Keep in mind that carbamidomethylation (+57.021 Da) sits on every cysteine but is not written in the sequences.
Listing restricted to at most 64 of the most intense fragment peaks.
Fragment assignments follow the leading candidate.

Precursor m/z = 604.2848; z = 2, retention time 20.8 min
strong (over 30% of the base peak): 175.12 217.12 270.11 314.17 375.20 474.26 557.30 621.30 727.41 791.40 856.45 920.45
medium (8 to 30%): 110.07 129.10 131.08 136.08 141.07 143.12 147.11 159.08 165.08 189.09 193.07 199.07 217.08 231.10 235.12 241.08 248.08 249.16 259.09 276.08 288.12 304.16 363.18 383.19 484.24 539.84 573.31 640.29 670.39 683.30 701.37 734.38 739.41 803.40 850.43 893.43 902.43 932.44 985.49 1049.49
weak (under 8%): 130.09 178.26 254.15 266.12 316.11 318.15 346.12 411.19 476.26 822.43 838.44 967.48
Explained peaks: 175.12 y1 | 304.16 y2 | 375.20 y3 | 474.26 y4 | 621.30 y5 | 734.38 y6 | 791.40 y7 | 920.45 y8 | 1049.49 y9 | 159.08 b2 | 288.12 b3 | 557.30 y5-64 | 670.39 y6-64 | 727.41 y7-64 | 856.45 y8-64 | 902.43 y8-18 | 985.49 y9-64 | 141.07 b2-18 | 270.11 b3-18 | 131.08 a2 | 316.11 EEG internal | 318.15 GIM(ox) internal | 346.12 SEE internal
Candidate: ASEEGIM(ox)VAER
Match probability: 0.99
Other contenders: -
Modifications: oxidation on M7
Molecular formula: C48H82N14O20S
Calculated mass: 1206.5551 Da
Precursor mass error: -0.0 ppm
Matched intensity: 51%
Cleavages seen: 9 of 10
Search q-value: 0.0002
Neutral mass: 1206.555 Da
Order not shown by the fragments: A1-S2

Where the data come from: Digestion was done with trypsin. Fragmentation was carried out by HCD, with Orbitrap Fusion Lumos as the instrument.